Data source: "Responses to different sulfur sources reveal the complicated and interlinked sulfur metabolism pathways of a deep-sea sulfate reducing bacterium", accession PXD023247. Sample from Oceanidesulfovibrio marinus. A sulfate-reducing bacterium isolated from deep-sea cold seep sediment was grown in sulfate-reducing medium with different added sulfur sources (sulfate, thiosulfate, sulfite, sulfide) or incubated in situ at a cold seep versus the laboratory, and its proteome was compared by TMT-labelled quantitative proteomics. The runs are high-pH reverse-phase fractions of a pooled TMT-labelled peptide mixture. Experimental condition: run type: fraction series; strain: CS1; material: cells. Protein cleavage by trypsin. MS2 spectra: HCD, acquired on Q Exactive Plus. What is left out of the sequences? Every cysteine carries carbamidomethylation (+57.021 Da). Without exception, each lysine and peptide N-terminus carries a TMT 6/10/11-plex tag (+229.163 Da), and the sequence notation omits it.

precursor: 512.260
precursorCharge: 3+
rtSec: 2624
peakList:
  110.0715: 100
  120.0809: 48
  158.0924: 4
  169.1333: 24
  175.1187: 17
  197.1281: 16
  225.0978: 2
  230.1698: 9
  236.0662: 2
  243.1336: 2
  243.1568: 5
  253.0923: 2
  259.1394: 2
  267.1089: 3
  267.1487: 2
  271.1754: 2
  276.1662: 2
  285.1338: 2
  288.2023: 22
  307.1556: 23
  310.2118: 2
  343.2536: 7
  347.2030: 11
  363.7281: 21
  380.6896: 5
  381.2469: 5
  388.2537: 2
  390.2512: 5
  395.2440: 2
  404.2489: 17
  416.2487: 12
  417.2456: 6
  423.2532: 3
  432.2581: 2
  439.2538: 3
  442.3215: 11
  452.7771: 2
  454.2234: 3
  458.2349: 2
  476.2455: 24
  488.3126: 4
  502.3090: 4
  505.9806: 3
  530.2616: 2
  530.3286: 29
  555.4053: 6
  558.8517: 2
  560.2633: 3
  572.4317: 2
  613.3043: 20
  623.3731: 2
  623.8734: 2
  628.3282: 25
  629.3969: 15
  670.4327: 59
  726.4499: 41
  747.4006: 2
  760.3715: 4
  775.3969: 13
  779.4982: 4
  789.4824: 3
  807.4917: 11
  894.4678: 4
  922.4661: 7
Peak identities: 175.1187 is y1 +R; 276.1662 is y2 +T; 347.2030 is y3 +A; 476.2455 is y4 +E; 613.3043 is y5 +H; 307.1556 is y5++; 760.3715 is y6 +F; 380.6896 is y6++; 454.2234 is y7++ +F; 560.2633 is y9++ +PD; 416.2487 is b1 +W; 628.3282 is b3 +PD; 775.3969 is b4 +F; 922.4661 is b5 +F; 530.2616 is b6++ +H; 158.0924 is y1-NH3; 259.1394 is y2-NH3; 458.2349 is y4-H2O; 388.2537 is a1; 747.4006 is a4; 894.4678 is a5; 267.1089 is HE internal; 285.1338 is FH internal; 110.0715 is H immonium; 120.0809 is F immonium; 230.1698 is intact tag
Hits:
  WPDFFHEATR | 99%
PTMs: only the fixed ones
Elemental formula: C70[13C]4H100N17[15N]O18
Monoisotopic mass: 1533.7568 Da
Explained intensity: 50%
Source protein: Methylenetetrahydrofolate reductase (metF, A0A6P1ZMM6)
Species: Oceanidesulfovibrio marinus
Neutral mass: 1533.758 Da
Looks chimeric with: LVLDHPVIELR (3+, m/z 511.65): 288.2023 is y2; 417.2456 is y3; 442.3215 is b2; 530.3286 is y4; 555.4053 is b3; 629.3969 is y5; 670.4327 is b4; 726.4499 is y6; 807.4917 is b5